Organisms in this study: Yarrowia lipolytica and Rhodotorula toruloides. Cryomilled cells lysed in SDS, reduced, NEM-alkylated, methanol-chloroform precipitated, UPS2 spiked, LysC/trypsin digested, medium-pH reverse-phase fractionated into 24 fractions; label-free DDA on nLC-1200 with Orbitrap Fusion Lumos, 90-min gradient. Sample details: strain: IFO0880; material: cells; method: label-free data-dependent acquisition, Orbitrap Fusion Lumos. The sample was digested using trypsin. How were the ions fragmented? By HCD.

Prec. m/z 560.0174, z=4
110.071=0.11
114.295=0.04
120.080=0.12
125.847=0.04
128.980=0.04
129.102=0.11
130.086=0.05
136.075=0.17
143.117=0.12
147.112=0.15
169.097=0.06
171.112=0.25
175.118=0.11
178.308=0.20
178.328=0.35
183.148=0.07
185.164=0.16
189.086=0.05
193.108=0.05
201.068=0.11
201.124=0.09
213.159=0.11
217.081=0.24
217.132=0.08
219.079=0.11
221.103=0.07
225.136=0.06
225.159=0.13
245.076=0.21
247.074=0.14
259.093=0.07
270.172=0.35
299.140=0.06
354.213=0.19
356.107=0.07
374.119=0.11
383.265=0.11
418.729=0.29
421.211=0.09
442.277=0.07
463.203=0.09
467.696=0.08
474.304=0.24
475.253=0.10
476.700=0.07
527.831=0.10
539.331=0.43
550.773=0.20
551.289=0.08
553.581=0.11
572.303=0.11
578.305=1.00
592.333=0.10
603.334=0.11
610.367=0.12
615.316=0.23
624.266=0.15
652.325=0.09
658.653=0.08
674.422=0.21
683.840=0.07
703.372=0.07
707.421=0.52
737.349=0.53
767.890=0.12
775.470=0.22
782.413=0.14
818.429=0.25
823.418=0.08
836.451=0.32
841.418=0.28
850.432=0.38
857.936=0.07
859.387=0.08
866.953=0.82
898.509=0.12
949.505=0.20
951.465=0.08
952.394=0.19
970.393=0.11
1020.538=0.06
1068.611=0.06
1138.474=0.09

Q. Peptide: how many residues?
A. 20 residues long.

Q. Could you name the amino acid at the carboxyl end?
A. Arginine, R.

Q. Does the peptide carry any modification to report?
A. No, none to report.

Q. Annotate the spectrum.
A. 175.118 = y1 | 474.304 = y4 | 674.422 = y6 | 775.470 = y7 | 1068.611 = y10 | 603.334 = y11^2 | 703.372 = y13^2 | 767.890 = y14^2 | 818.429 = y15^2 | 866.953 = y16^2 | 578.305 = y16^3 | 247.074 = b2 | 857.936 = y16-H2O^2 | 219.079 = a2 | 356.107 = int DEE-H2O | 374.119 = int DEE | 110.071 = H immonium

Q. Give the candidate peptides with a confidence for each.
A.
1) MDEEPTEEAHGHVTSISVLR | very high

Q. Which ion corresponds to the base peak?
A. m/z 578.305 is y16^3: the last 16 residues (PTEEAHGHVTSISVLR), charge 3+.

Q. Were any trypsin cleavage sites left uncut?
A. None.

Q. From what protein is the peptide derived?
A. RHTO0S02e12552g1_1 (RHTO0S_02e12552g, A0A061AJD5, Rhodotorula toruloides), residues 60 to 79; number of other genes with the same peptide: 2.

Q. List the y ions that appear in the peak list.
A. y1, y4, y6, y7, y10, y11, y13, y14, y15 and y16.